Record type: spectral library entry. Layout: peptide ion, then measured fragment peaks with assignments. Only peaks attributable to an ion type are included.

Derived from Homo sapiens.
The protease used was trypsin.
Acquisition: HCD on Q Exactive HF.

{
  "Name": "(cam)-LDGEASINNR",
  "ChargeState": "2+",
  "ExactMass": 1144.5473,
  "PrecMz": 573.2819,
  "peakList": {"143.117": [100, "a1"],"158.092": [4, "y1-NH3"],"171.112": [4, "b1"],"175.118": [19, "y1"],"187.071": [3, "int(GE)"],"200.139": [8, "int(IN-CO)"],"201.123": [5, "int(SI)"],"228.134": [3, "int(IN)"],"258.144": [4, "a2"],"272.135": [4, "y2-NH3"],"286.139": [7, "b2"],"315.166": [3, "a3"],"343.160": [3, "b3"],"386.177": [6, "y3-NH3"],"403.204": [5, "y3"],"516.288": [4, "y4"],"603.318": [14, "y5"],"674.356": [21, "y6"],"803.397": [3, "y7"],"860.420": [25, "y8"],"957.433": [3, "y9-H2O"],"975.446": [21, "y9"]}
}
Posterior probability: 0.85